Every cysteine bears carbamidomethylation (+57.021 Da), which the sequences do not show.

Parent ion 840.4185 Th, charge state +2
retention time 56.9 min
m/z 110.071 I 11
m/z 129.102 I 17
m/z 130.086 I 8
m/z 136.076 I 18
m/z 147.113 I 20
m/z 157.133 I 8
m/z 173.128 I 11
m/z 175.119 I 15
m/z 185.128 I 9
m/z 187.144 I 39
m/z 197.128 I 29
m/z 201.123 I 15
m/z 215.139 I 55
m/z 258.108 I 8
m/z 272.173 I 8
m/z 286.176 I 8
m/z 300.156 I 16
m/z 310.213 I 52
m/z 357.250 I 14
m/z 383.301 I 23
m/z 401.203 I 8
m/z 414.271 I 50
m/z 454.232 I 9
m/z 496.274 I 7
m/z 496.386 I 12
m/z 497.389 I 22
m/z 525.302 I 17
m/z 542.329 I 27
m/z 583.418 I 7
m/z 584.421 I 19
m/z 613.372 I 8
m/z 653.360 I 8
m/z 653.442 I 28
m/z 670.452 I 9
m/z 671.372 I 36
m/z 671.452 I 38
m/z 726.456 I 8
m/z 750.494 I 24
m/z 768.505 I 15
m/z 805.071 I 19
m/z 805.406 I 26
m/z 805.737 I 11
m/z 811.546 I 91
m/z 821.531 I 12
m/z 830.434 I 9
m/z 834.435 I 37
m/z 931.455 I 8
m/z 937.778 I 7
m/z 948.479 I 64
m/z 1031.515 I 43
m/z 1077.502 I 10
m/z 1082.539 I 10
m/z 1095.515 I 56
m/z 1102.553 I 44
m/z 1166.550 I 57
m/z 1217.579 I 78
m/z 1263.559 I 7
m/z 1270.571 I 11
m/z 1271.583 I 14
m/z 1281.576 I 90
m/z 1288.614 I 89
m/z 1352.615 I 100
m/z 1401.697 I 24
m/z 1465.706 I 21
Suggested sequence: LTIADAM(ox)NYEQGPIK
Posterior probability: 99%
Mods: oxidation on M7 | Elemental formula: C73H118N18O25S | Theoretical neutral mass: 1678.8236 Da | Mass error: -0.7 ppm | Bond coverage: 12 of 14 | Neutral mass: 1678.822 Da
Annotation: 1352.615 -> y12, 1281.576 -> y11, 1288.614 -> y12-CH4SO, 1217.579 -> y11-CH4SO, 948.479 -> y8, 1166.550 -> y10, 1095.515 -> y9, 215.139 -> b2, 310.213 -> b3-H2O, 414.271 -> y4, 1102.553 -> y10-CH4SO, 1031.515 -> y9-CH4SO, 187.144 -> a2, 834.435 -> y7, 671.372 -> y6, 197.128 -> b2-H2O, 542.329 -> y5, 1401.697 -> y13-CH4SO, 1465.706 -> y13, 147.113 -> y1, 136.076 -> Y immonium, 129.102 -> y1-H2O, 525.302 -> y5-NH3, 300.156 -> internal IAD, 357.250 -> y3, 1077.502 -> y9-H2O, 185.128 -> internal IA, 130.086 -> y1-NH3, 286.176 -> internal TIA, 653.360 -> y6-H2O, 157.133 -> internal IA-CO, 258.108 -> internal EQ, 401.203 -> internal TIAD, 931.455 -> y8-NH3, 496.274 -> b5-H2O, 1263.559 -> y11-H2O

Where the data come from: The enzyme used for digestion was trypsin. The instrument was Orbitrap Exploris 480.